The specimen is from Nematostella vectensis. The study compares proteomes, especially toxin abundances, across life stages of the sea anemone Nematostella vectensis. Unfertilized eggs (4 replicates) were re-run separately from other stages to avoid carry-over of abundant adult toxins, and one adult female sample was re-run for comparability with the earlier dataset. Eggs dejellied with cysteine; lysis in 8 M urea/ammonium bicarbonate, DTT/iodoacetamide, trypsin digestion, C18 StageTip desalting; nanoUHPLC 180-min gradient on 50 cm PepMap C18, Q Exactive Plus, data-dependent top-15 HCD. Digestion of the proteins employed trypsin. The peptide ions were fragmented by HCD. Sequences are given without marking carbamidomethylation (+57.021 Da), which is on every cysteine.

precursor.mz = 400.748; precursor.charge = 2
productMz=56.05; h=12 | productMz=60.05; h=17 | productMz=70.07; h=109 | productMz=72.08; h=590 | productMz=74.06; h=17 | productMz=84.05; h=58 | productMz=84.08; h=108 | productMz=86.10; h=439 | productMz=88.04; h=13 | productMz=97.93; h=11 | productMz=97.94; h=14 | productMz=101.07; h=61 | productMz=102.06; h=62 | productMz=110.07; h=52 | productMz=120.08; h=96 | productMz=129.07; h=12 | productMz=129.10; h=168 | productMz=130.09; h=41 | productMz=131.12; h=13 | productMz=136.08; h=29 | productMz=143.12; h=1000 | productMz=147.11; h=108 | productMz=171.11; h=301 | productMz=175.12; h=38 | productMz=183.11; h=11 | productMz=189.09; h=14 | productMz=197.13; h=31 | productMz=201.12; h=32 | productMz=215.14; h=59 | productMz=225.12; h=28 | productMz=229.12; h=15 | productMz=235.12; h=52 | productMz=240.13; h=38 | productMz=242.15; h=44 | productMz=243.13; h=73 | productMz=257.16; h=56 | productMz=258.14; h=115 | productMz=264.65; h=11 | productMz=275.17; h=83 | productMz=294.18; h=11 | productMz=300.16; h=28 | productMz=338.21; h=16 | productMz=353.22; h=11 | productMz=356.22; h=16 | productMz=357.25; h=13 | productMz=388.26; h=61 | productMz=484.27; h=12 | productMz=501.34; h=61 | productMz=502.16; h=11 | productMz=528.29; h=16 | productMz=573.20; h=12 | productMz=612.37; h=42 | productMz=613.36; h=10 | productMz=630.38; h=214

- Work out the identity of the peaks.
  147.11  y1
275.17  y2
388.26  y3
501.34  y4
630.38  y5
171.11  b2
300.16  b3
129.10  y1-H2O
130.09  y1-NH3
257.16  y2-H2O
258.14  y2-NH3
612.37  y5-H2O
613.36  y5-NH3
143.12  a2
201.12  internal VE-CO
215.14  internal EL-CO
225.12  internal EL-H2O
229.12  internal VE
242.15  internal LQ
243.13  internal EL
338.21  internal ELL-H2O
356.22  internal ELL
484.27  internal ELLQ
72.08  V immonium
84.05  E-H2O immonium
84.08  K-NH3 immonium
86.10  L/I immonium
101.07  Q immonium
102.06  E immonium

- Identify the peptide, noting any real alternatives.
  AVELLQK
Posterior probability: 0.95
Next best: n/a